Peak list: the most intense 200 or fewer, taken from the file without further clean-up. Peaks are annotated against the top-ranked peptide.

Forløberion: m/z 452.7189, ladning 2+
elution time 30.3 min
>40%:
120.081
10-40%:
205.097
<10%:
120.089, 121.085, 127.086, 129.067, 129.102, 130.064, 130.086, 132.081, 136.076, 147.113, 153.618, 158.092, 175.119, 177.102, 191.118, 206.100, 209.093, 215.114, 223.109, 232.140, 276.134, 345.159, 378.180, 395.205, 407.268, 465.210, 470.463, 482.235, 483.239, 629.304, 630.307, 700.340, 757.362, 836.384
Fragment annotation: 120.08 -> immonium F, 121.09 -> immonium F 13C, 129.07 -> internal GA, 136.08 -> immonium Y, 158.09 -> y1-NH3, 175.12 -> y1, 177.10 -> a2, 205.10 -> b2, 206.10 -> b2 13C, 215.11 -> y2-NH3, 232.14 -> y2, 276.13 -> b3, 378.18 -> y3-NH3, 395.21 -> y3, 465.21 -> y4-NH3, 482.24 -> y4, 483.24 -> y4 13C, 629.30 -> y5, 630.31 -> y5 13C, 700.34 -> y6, 757.36 -> y7
Sequence: FGAFSYGR [99%]
Modifications: none; Elemental formula: C43H57N11O11; Monoisotopic mass: 903.4239 Da; Bond coverage: 7 of 7; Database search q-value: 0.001

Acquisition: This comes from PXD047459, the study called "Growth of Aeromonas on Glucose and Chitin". Species listed for the study: Aeromonas bestiarum and Aeromonas rivuli. The sample: strain: DSM 13956; material: culture supernatant (secretome); medium: M9 minimal medium with amorphous chitin 0.5 g/L. The digest was prepared with trypsin. MS/MS on Q Exactive HF, fragmentation by HCD.